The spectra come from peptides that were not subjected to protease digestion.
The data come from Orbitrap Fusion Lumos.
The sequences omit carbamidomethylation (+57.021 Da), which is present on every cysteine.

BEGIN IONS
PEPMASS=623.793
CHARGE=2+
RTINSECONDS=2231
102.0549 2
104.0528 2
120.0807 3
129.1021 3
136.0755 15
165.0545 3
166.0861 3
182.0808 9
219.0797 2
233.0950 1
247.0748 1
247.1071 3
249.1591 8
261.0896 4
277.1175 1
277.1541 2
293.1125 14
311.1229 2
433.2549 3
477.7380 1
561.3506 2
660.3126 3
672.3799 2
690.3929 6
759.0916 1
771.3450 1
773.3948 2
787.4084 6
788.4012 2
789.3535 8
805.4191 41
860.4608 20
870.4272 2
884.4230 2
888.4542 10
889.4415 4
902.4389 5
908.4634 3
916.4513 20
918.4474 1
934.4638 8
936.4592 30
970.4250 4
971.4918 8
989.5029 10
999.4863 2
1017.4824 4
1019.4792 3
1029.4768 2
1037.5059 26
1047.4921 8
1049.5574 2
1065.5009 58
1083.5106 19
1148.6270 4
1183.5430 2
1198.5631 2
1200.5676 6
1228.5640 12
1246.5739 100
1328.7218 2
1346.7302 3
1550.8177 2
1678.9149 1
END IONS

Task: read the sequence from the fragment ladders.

Precursor m/z 623.793 at 2+ works out to 1245.571 Da neutral mass.

From the C-terminus, the y series, with water plus one proton (19.018) as its origin:
y1 182.0808: +163.0630 = Y
y2 311.1229: +129.0421 = E
y ion 970.4250: +659.3021 = unidentified residues
y ion 1083.5106: +113.0856 = L/I
Subtract the last y ion from the whole peptide (MH+): 163.07 = Y

Starting from a proton (1.007), the b series reads from the N-terminus:
b2 277.1541: +276.1468 = perhaps L/I + Y (order unknown)
b3 433.2549: +156.1008 = R
b4 561.3506: +128.0957 = K
b5 690.3929: +129.0423 = E
b6 805.4191: +115.0262 = D
b7 936.4592: +131.0401 = M
b8 1065.5009: +129.0417 = E
Mass difference, last b ion to MH+ minus H2O: 163.07 = Y

The matching peptide is YLRKEDMEY; 1245.570 Da is its calculated mass. The mass differences alone cannot distinguish L from I.

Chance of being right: 0.99
What each peak is: 182.08 = y1 | 311.12 = y2 | 970.43 = y7 | 1083.51 = y8 | 277.15 = b2 | 433.25 = b3 | 561.35 = b4 | 690.39 = b5 | 805.42 = b6 | 936.46 = b7 | 1065.50 = b8 | 293.11 = y2-H2O | 672.38 = b5-H2O | 787.41 = b6-H2O | 918.45 = b7-H2O | 1047.49 = b8-H2O | 249.16 = a2 | 908.46 = a7 | 1037.51 = a8 | 1246.57 = precursor | 219.08 = int(DM-CO) | 233.10 = int(ME-CO) | 247.07 = int(DM) | 261.09 = int(ME) | 102.05 = imm(E) | 104.05 = imm(M) | 136.08 = imm(Y)